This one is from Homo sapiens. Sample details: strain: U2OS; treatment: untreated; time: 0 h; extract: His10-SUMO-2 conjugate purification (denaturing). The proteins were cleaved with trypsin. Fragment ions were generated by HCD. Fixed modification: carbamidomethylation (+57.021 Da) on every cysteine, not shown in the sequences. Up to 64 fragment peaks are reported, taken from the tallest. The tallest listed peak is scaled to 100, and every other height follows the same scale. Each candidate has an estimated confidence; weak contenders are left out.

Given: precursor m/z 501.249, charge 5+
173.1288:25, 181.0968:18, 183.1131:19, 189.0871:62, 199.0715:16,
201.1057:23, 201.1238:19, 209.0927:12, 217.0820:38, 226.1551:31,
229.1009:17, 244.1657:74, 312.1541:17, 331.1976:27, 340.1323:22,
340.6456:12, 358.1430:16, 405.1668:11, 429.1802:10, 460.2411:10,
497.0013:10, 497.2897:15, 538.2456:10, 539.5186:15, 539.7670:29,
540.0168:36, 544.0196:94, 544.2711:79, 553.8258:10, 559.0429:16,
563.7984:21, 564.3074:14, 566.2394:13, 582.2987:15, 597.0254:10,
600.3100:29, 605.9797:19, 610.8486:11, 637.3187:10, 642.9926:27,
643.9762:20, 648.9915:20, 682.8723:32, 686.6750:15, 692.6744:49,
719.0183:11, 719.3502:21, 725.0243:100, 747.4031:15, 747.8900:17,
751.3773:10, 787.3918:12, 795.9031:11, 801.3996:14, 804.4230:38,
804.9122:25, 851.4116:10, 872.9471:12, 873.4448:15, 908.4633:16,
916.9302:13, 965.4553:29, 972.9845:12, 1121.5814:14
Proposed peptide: ISEPMEAHNEGSNLERHQAKPK
Confidence in the match: high, 99%
Other possibilities: none found
Modified residues: none | Theoretical neutral mass: 2501.2081 Da | Matched intensity: 43% | Protein match: Zinc finger and SCAN domain-containing protein 26 (ZSCAN26, Q16670) | Taxon: Homo sapiens | Precursor neutral mass: 2501.209 Da
Explained peaks: 173.13 a2; 183.11 b2-H2O; 201.12 b2; 226.16 y2-H2O; 244.17 y2; 312.15 b3-H2O; 340.13 int EPM-H2O; 358.14 int EPM; 429.18 int PMEA; 497.29 y8++; 553.83 y9++; 566.24 int PMEAH; 582.30 y15+++; 605.98 y16+++; 610.85 y10++; 648.99 y17+++; 682.87 y12++; 692.67 y18+++; 725.02 y19+++; 747.40 y13++; 795.90 y14-NH3++; 804.42 y14++; 872.95 y15++; 873.44 y15++ isotope; 908.46 y16++; 972.98 y17++